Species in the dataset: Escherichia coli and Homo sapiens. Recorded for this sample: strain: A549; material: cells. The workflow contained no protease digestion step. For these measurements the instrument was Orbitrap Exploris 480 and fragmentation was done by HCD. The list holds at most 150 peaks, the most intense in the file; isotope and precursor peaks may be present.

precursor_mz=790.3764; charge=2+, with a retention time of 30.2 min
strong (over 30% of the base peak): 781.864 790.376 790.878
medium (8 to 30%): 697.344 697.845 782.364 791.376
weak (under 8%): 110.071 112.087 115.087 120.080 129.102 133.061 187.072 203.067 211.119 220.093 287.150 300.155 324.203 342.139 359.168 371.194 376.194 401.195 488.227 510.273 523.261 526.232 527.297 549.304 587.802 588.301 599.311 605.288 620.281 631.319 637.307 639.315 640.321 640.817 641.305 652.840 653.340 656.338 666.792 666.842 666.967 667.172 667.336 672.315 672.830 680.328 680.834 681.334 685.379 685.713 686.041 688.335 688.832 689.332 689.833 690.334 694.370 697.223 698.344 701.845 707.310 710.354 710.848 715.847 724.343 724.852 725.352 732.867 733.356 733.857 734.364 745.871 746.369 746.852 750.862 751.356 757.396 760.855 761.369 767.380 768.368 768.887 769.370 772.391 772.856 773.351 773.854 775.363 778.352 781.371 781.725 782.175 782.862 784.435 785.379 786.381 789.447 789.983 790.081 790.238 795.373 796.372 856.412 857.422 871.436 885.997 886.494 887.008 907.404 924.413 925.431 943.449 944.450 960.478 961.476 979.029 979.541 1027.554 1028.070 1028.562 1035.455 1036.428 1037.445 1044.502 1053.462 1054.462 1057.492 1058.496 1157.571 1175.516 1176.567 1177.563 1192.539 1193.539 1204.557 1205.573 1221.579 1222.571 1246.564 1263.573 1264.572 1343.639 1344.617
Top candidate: ADIAREEASNFRSN
Estimated probability: 0.99
Not ruled out: -
PTMs: none
Chemical formula: C64H102N22O25
Precursor mass error: -0.3 ppm
Intensity explained: 88%
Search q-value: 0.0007
From protein: Proteasome subunit alpha type-3 (PSMA3, P25788)
Organism: Homo sapiens
Order taken from the database: A1-D2
What each peak is: p 2+ (790.376), p 2+ isotope (790.878), p-NH3 2+ (781.864), p-NH3 2+ isotope (782.364), y12 2+ (697.344), y12 2+ isotope (697.845), p 2+ 2nd isotope (791.376), y12-NH3 2+ (688.832), p-NH3 2+ 2nd isotope (782.862), y12-NH3 2+ isotope (689.332), b12 2+ (680.834), y7 (795.373), p-H2O 2+ (781.371), b7 (785.379), y6 (724.343), y9 (1053.462), b12 2+ isotope (681.334), y12 2+ 2nd isotope (698.344), y8 (924.413), b10 (1057.492), y11-NH3 (1263.573), b3 (300.155), y2 (220.093), y10-NH3 (1192.539), b11 (1204.557), y9 isotope (1054.462), b8 (856.412), b5 (527.297), b10 isotope (1058.496), y12-NH3 2+ 2nd isotope (689.833), b9 (943.449), y7 isotope (796.372), b12-NH3 (1343.639), b9-H2O (925.431), y11-NH3 isotope (1264.572), F immonium (120.080), y9-NH3 (1036.428), b6 (656.338), y3-NH3 (359.168), b7 isotope (786.381), a11 (1176.567), b8 isotope (857.422), y10-NH3 isotope (1193.539), y5 (637.307), y7-NH3 (778.352), b2 (187.072), y6 isotope (725.352), y3 (376.194), y1 (133.061), y5-NH3 (620.281), b4 (371.194), y4 (523.261), y9-H2O (1035.455), y2-NH3 (203.067), b5-NH3 (510.273), b6-NH3 (639.315), b9 isotope (944.450), y6-NH3 (707.310), y12-H2O 2+ (688.335), a11 isotope (1177.563), R-NH3 immonium (112.087), y10 2+ (605.288), b12-NH3 2+ (672.315), y12-NH3 2+ 3rd isotope (690.334)